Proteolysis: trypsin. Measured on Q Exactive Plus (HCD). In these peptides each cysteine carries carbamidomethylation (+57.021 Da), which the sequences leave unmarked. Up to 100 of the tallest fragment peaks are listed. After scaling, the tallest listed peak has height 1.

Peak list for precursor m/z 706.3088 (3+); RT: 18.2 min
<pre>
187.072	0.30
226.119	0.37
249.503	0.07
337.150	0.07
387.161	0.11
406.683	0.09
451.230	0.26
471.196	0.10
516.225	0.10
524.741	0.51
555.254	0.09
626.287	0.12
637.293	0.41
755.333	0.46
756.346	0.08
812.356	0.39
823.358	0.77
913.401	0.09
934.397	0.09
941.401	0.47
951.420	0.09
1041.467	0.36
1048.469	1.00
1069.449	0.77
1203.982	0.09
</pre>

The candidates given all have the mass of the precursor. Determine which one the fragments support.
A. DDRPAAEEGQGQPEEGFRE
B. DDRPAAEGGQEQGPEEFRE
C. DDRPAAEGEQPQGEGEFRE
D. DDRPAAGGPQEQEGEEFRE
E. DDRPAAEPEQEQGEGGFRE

Choose C, DDRPAAEGEQPQGEGEFRE. Count the b and y ions that match: 12 for A, 8 for B, 16 for C, 5 for D and 6 for E.

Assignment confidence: firm
Ion assignments: 187.07 internal-EG | 226.12 y3²⁺ | 387.16 b3 | 406.68 b8²⁺ | 451.23 y3 | 471.20 b9²⁺ | 516.23 y9-NH3²⁺ | 524.74 y9²⁺ | 555.25 b5 | 626.29 b6 | 637.29 y5 | 755.33 b7 | 812.36 b8 | 823.36 y7 | 913.40 a9 | 934.40 y8-NH3 | 941.40 b9 | 951.42 y8 | 1041.47 a10 | 1048.47 y9 | 1069.45 b10